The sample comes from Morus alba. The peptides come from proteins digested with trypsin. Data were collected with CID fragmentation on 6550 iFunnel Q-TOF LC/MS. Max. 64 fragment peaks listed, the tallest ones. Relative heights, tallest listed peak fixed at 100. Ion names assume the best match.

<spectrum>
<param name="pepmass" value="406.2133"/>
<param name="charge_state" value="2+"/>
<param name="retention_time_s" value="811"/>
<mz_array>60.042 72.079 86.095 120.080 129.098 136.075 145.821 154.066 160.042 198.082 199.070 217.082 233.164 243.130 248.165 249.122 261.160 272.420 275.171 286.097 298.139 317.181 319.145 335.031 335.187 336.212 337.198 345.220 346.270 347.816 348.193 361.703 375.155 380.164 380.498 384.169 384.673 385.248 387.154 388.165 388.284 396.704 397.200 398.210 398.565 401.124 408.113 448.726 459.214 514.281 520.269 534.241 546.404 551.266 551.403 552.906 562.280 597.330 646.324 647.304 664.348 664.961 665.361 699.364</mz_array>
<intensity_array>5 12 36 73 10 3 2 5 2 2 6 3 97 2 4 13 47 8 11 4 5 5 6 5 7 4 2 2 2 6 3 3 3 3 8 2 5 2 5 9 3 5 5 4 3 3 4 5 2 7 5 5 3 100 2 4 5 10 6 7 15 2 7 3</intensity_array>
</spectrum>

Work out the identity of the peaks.
y_5 (551.266), a_2 (233.164), immonium F (120.080), b_2 (261.160), immonium L/I (86.095), y_6 (664.348), y_3 (335.187), b_6-H2O (647.304), SE-H2O internal (199.070), y_5-NH3 (534.241), y_3-H2O (317.181), y_2 (248.165), SE internal (217.082), b_3 (348.193)

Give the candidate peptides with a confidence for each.
FISESTK
Conf.: fairly confident, 90%

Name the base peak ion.
m/z 551.266 = y_5; the last 5 residues (SESTK), charge 1+.

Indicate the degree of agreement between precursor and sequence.
The m/z should be 406.2134 in theory, so the error is -0.4 ppm.

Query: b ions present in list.
b2 and b3.